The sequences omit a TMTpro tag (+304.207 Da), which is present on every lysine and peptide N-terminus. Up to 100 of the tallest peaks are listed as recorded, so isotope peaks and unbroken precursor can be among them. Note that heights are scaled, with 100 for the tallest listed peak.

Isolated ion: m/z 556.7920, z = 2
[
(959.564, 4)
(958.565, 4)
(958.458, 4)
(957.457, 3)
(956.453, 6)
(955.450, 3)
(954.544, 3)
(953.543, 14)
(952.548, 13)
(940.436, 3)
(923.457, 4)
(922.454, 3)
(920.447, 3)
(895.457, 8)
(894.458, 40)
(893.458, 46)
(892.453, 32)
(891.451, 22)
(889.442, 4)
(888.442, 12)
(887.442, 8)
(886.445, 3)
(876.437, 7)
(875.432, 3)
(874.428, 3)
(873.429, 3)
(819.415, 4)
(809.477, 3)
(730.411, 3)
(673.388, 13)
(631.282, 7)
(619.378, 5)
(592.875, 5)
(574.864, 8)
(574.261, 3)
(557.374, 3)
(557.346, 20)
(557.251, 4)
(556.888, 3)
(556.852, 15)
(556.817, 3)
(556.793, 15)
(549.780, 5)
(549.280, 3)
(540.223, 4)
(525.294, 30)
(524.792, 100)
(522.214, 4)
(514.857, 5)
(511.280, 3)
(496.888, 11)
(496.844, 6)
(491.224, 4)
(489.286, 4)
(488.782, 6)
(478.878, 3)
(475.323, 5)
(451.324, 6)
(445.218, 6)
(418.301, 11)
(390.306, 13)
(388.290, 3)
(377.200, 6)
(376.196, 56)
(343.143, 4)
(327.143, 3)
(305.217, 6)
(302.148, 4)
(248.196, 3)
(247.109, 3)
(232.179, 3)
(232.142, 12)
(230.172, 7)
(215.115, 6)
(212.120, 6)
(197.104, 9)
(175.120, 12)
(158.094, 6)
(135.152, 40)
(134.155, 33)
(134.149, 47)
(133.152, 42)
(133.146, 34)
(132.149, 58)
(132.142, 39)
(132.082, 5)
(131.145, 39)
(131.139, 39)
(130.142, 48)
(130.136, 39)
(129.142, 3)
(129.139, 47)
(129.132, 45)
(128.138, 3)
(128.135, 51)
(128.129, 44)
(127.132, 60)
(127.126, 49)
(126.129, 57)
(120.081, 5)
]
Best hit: IGM[Oxidation]DGSGR
Confidence: 99%
PTMs: oxidation on M3
Calculated mass: 1111.5616 Da
Explained intensity: 72%
Protein match: Prolow-density lipoprotein receptor-related protein 1 (Lrp1, Q91ZX7)
Location: 3174-3181
Observed mass: 1111.569 Da
Stretches of unproven order: G5-S6
Assignments: 126.129 reporter | 127.126 reporter | 127.132 reporter | 128.129 reporter | 128.135 reporter | 128.138 reporter | 129.132 reporter | 129.139 reporter | 129.142 reporter | 130.136 reporter | 130.142 reporter | 131.139 reporter | 131.145 reporter | 132.142 reporter | 132.149 reporter | 133.146 reporter | 133.152 reporter | 134.149 reporter | 134.155 reporter | 135.152 reporter | 158.094 y1-NH3 | 175.120 y1 | 215.115 y2-NH3 | 232.142 y2 | 302.148 y3-NH3 | 305.217 whole tag | 376.196 y4 | 377.200 y4 isotope | 390.306 a1 | 418.301 b1 | 475.323 b2 | 491.224 y5 | 524.792 precursor-CH4SO^2 | 525.294 precursor-CH4SO^2 isotope | 556.793 precursor^2 | 574.261 y6-CH4SO | 631.282 y7-CH4SO | 673.388 b4-CH4SO | 730.411 b5-CH4SO | 920.447 b7-H2O

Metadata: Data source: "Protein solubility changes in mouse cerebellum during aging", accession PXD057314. The sample is from Mus musculus. Conditions of this sample: run type: fraction series; material: cerebellum; fraction: 64. Proteins were cut into peptides with trypsin. MS2 spectra: HCD, acquired on Orbitrap Exploris 480.